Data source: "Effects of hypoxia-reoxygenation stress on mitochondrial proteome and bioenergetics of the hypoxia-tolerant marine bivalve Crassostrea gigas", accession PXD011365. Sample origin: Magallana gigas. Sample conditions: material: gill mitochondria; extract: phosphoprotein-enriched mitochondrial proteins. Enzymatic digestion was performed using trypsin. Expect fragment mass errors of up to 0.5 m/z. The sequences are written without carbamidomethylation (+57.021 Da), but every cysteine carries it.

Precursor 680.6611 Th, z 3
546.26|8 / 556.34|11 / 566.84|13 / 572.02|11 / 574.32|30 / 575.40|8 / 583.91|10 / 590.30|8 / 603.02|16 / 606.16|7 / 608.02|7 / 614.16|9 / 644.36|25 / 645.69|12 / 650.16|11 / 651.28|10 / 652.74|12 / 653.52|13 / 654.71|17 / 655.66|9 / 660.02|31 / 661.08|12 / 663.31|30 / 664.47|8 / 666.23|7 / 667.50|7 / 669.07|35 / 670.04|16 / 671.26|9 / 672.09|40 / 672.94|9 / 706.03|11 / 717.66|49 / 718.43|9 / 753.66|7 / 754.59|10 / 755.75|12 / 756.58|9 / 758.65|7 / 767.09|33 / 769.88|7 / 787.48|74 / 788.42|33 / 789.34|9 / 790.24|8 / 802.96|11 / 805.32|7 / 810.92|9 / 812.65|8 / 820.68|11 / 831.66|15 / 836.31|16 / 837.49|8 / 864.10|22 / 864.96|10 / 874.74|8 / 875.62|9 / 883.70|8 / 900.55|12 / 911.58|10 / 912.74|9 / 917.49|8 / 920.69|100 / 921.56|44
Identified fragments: y5 = 650.16, y7 +DA = 836.31, y14++ = 864.10, y15++ +L = 920.69, b10++ = 603.02, y7 iso1 = 837.49
Putative peptide: TVLSEIREFEDADCTVR
Assignment confidence: good, 95%
Molecular formula: C85H138N24O32S | Calculated mass: 2038.9630 Da | Precursor error: -0.7 ppm | Intensity explained: 16% | Bonds covered: 4 of 16 | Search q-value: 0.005